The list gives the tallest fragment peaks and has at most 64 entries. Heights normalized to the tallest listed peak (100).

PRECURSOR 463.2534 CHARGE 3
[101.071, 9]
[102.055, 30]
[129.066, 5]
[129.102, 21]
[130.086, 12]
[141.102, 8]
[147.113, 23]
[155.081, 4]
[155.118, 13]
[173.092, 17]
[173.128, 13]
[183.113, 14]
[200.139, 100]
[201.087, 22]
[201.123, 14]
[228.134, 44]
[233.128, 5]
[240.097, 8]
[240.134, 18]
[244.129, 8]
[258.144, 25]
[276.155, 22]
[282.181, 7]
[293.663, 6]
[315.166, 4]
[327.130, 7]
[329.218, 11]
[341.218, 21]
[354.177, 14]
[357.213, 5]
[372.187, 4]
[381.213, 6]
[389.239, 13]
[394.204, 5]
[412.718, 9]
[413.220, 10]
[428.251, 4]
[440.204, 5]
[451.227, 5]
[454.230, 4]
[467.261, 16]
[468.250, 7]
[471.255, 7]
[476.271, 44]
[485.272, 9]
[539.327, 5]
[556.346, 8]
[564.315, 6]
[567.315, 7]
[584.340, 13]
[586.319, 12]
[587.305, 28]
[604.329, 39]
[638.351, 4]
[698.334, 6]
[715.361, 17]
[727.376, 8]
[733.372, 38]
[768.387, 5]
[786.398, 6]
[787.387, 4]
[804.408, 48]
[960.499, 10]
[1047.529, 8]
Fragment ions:
101.071	imm. Q
102.055	imm. E
129.102	y1-18
130.086	y1-17
147.113	y1
173.092	AE-28 internal
173.128	LS-28 internal
183.113	LS-18 internal
200.139	a2
201.087	AE internal
201.123	LS internal
228.134	b2
244.129	SGV internal
258.144	y2-18
276.155	y2
293.663	y5-18^2+
315.166	SGVA internal
341.218	b3
357.213	LSGV internal
389.239	y3
428.251	b4
467.261	b5-18
476.271	y4
485.272	b5
556.346	a6
567.315	b6-17
584.340	b6
586.319	y5-18
587.305	y5-17
604.329	y5
638.351	b7-17
715.361	y6-18
733.372	y6
786.398	y7-18
787.387	y7-17
804.408	y7
960.499	y9
1047.529	y10
Hits:
* NILSGVAEQSLEK	0.99
Modifications: none
Calculated monoisotopic mass: 1386.7355 Da
Precursor error: +2.1 ppm
Share of listed intensity explained: 79%
Backbone bonds with an ion: 11 of 12
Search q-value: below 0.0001
Protein match: Neuropeptide (NEZAVI_LOCUS15768, A0A9P0MZJ6)
Species: Nezara viridula
Measured neutral mass: 1386.738 Da
Stretches of unproven order: N1-I2

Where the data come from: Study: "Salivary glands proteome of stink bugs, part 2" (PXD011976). The sample under study is from Nezara viridula. Conditions of this sample: material: salivary glands; sex and stage: mature female; extract: soluble protein extract, trypsin digest. The protein sample was treated with trypsin for digestion. The instrument used was Q Exactive Plus.